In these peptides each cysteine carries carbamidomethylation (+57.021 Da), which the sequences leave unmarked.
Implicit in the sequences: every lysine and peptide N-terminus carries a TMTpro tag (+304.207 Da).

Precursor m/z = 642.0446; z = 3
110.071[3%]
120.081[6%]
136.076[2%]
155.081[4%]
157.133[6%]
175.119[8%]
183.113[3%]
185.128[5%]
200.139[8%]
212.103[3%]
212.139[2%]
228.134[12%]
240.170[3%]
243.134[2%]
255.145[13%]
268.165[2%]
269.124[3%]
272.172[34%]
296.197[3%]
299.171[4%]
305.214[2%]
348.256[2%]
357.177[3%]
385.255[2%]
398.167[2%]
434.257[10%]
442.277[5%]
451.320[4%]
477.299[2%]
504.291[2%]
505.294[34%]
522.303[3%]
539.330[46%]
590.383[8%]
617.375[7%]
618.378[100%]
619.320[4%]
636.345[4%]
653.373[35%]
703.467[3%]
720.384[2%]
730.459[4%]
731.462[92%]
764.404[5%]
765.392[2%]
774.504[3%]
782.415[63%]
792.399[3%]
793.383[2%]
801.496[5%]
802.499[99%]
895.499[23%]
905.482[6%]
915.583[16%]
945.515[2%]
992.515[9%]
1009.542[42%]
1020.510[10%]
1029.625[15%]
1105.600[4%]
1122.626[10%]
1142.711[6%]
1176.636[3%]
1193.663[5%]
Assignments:
- 155.081: internal-PG
- 157.133: internal-AI-CO
- 175.119: y1
- 185.128: internal-AI
- 200.139: internal-LN-CO
- 212.103: internal-NP
- 228.134: internal-LN
- 243.134: internal-IE
- 255.145: y2-NH3
- 268.165: internal-PGI
- 269.124: internal-NPG
- 272.172: y2
- 299.171: internal-ALN
- 305.214: intact tag
- 357.177: internal-NIE
- 385.255: y3
- 398.167: internal-ENPG
- 434.257: b1
- 442.277: y4
- 477.299: a2
- 505.294: b2
- 522.303: y5-NH3
- 539.330: y5
- 590.383: a3
- 618.378: b3
- 636.345: y6-NH3
- 653.373: y6
- 703.467: a4
- 731.462: b4
- 764.404: y7-H2O
- 765.392: y7-NH3
- 774.504: a5
- 782.415: y7
- 802.499: b5
- 895.499: y8
- 915.583: b6
- 992.515: y9-NH3
- 1009.542: y9
- 1029.625: b7
- 1105.600: y10-NH3
- 1122.626: y10
- 1142.711: b8
- 1176.636: y11-NH3
- 1193.663: y11
Match: EAILALNIENPGIPR, confident
Chemical formula: C80[13C]7H147N21[15N]2O25; Calculated monoisotopic mass: 1923.1114 Da; Explained intensity: 91%; Backbone bonds with an ion: 14 of 14; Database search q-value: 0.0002; Source protein: Semaphorin-4A (Sema4a, A6J676); Organism: Rattus norvegicus

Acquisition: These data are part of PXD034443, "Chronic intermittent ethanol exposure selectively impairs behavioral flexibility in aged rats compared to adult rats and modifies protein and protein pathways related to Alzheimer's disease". Sample species: Rattus norvegicus. Protein digestion was performed with trypsin. MS instrument: Q Exactive HF.